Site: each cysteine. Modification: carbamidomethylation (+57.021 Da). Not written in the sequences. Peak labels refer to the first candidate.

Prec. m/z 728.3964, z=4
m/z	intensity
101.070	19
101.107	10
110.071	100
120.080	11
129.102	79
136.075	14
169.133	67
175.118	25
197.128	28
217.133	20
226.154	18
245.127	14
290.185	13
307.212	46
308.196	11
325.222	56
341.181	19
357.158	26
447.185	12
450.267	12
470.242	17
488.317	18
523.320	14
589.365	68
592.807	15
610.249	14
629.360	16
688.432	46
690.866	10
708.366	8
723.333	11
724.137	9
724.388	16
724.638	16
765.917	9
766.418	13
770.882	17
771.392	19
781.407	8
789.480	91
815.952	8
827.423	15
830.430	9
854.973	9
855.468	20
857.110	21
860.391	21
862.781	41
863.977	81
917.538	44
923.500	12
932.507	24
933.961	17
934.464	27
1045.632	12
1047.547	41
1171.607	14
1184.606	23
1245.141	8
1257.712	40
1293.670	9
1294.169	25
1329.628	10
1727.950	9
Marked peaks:
* 175.118 = y1 +R
* 488.317 = y4 +SLL
* 589.365 = y5 +T
* 688.432 = y6 +V
* 789.480 = y7 +T
* 917.538 = y8 +Q
* 1045.632 = y9 +K
* 523.320 = y9++
* 1257.712 = y11 +PD
* 629.360 = y11++
* 765.917 = y13++ +CL
* 863.977 = y15++ +PV
* 932.507 = y16++ +H
* 1171.607 = y20++
* 781.407 = y20+++
* 1245.141 = y21++ +F
* 830.430 = y21+++
* 1293.670 = y22++ +P
* 862.781 = y22+++
* 226.154 = b2 +KP
* 325.222 = b3 +V
* 934.464 = b8
* 1047.547 = b9 +I
* 1184.606 = b10 +H
* 592.807 = b10++
* 690.866 = b12++ +PV
* 770.882 = b13++ +C
* 827.423 = b14++ +L
* 450.267 = y8-H2O++
* 854.973 = y15-H2O++
* 855.468 = y15-NH3++
* 923.500 = y16-H2O++
* 307.212 = b3-H2O
* 308.196 = b3-NH3
* 101.107 = a1
* 724.137 = precursor-NH3++++
* 169.133 = internal PV-CO
* 197.128 = internal PV
* 217.133 = internal PF-CO
* 245.127 = internal PF
* 341.181 = internal PDK
* 357.158 = internal PVC
* 447.185 = internal PFSD
* 470.242 = internal PVCL
* 610.249 = internal PFSDY
* 723.333 = internal PFSDYI
* 101.070 = immonium Q
* 110.071 = immonium H
* 120.080 = immonium F
* 136.075 = immonium Y
* 724.388 = precursor-NH3++++ isotope
* 724.638 = precursor-NH3++++ 2nd isotope
* 766.418 = y13++ isotope
* 1294.169 = y22++ isotope
Ranked matches:
1. KPVPFSDYIHPVCLPDKQTVTSLLR (99%)
Modifications: only the fixed ones | Elemental formula: C133H212N34O37S | Precursor mass error: +3.1 ppm | Explained intensity: 87% | Protein: Prothrombin (F2, P19221)

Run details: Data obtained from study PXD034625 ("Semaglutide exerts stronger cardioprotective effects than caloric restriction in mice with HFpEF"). This sample is of Mus musculus origin. Sample conditions: material: blood plasma. Enzyme: trypsin. Tandem mass spectra were obtained by HCD.